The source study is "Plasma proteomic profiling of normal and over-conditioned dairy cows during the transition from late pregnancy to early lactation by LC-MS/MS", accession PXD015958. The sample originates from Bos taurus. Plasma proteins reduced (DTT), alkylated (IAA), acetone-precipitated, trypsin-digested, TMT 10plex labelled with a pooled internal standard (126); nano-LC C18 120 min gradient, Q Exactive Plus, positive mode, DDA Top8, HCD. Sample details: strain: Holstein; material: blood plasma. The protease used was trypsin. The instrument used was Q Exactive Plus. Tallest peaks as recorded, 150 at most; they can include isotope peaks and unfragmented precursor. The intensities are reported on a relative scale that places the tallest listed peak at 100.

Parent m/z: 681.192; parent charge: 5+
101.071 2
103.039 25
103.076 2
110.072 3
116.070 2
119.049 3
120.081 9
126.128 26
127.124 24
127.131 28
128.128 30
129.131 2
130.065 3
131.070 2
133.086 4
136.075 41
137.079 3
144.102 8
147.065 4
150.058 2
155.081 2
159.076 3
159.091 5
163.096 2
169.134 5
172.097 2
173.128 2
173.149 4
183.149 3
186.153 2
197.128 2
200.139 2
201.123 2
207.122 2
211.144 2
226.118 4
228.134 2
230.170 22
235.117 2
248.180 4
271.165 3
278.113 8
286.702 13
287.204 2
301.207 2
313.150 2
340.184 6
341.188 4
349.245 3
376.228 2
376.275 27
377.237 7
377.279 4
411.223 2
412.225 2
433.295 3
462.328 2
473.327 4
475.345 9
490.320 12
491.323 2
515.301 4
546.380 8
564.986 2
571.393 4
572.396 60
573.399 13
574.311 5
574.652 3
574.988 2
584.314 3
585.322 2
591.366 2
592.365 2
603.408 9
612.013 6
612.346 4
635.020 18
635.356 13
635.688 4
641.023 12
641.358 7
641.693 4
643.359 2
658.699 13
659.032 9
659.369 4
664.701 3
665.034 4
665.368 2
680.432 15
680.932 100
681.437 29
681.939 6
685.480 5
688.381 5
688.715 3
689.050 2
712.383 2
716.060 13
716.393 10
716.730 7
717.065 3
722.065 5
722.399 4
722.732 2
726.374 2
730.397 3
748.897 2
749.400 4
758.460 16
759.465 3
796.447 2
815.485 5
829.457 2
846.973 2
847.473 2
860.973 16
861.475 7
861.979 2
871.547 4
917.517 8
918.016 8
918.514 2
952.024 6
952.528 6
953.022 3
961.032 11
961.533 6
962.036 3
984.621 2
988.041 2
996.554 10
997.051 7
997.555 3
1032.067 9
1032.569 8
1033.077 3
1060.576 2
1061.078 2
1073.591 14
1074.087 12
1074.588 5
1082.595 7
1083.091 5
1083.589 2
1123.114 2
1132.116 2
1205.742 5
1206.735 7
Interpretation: [+229.1629]-AVDQSVLLM[+15.9949]RPEAELSAATVYNLLPVK[+229.1629] (favoured, 80%); or [+229.1629]-AVDQSVLLMRP[+15.9949]EAELSAATVYNLLPVK[+229.1629] (outside chance, 10%)
The fragments leave the site open.
Protein match: Alpha-2-macroglobulin (A2M, Q7SIH1) | Taxon: Bos taurus | Precursor neutral mass: 3400.924 Da
Peak assignments under the best match: 101.07 is imm(Q); 126.13 is reporter ion; 127.12 is reporter ion; 127.13 is reporter ion; 128.13 is reporter ion; 129.13 is reporter ion; 136.08 is imm(Y); 137.08 is imm(Y) iso1; 230.17 is intact tag; 286.70 is y3 2+; 287.20 is y3 2+ iso1; 301.21 is b1; 376.28 is y1; 377.28 is y1 iso1; 475.35 is y2; 515.30 is b3; 572.40 is y3; 573.40 is y3 iso1; 643.36 is b4; 685.48 is y4; 712.38 is b5-H2O; 730.40 is b5; 829.46 is b6